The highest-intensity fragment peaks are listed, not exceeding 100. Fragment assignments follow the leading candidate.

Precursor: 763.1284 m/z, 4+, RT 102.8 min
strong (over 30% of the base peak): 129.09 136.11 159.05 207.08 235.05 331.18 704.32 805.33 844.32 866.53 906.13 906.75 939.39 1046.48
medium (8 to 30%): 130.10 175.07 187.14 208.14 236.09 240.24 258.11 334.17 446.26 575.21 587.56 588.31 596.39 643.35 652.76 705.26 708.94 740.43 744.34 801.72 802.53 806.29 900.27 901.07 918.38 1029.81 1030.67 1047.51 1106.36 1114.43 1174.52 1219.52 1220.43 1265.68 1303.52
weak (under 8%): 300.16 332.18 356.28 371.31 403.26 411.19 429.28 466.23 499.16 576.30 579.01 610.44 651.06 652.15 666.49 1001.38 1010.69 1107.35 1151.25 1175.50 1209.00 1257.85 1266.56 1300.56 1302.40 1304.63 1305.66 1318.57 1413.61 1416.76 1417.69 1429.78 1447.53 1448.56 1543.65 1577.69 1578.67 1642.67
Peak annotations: y1 = 175.07, y3 = 331.18, y4 = 446.26, y5 = 575.21, y6 = 704.32, y7 = 805.33, y7(2+) = 403.26, y8 = 918.38, y9 = 1046.48, y10 = 1174.52, y11 = 1303.52, y11(2+) = 652.76, y12 = 1416.76, y12(2+) = 708.94, y13(2+) = 801.72, y14(2+) = 866.53, y17(2+) = 1029.81, y19(2+) = 1151.25, y21(2+) = 1265.68, y21(3+) = 844.32, y22(3+) = 906.13, y23(3+) = 939.39, b2 = 235.05, b3 = 334.17, b9 = 1106.36, b10 = 1219.52, b10(2+) = 610.44, b11 = 1318.57, b12 = 1447.53, b11-H2O = 1300.56, a2 = 207.08, immonium Y = 136.11, immonium W = 159.05, y5 M+1 = 576.30, y6 M+1 = 705.26, y7 M+1 = 806.29, y9 M+1 = 1047.51, b9 M+1 = 1107.35, y10 M+1 = 1175.50, b10 M+1 = 1220.43, y11 M+1 = 1304.63, y12 M+1 = 1417.69, b12 M+1 = 1448.56
Call: AYVWDNNKDLVEWLEKQLTEEDGVR (prob. 99%)
Matched intensity: 71% | Bond coverage: 20 of 24 | From protein: Acetyl-CoA carboxylase 1 (Acaca, Q5SWU9) | Residues: 2260-2284 | Species: Mus musculus | Precursor neutral mass: 3048.484 Da | Residues the ladder does not order: A1-Y2, D5-N6, N7-K8, G23-V24

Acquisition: The digestion used trypsin. MS/MS on Orbitrap Fusion, fragmentation by HCD. Expect fragment mass errors of up to 0.5 m/z.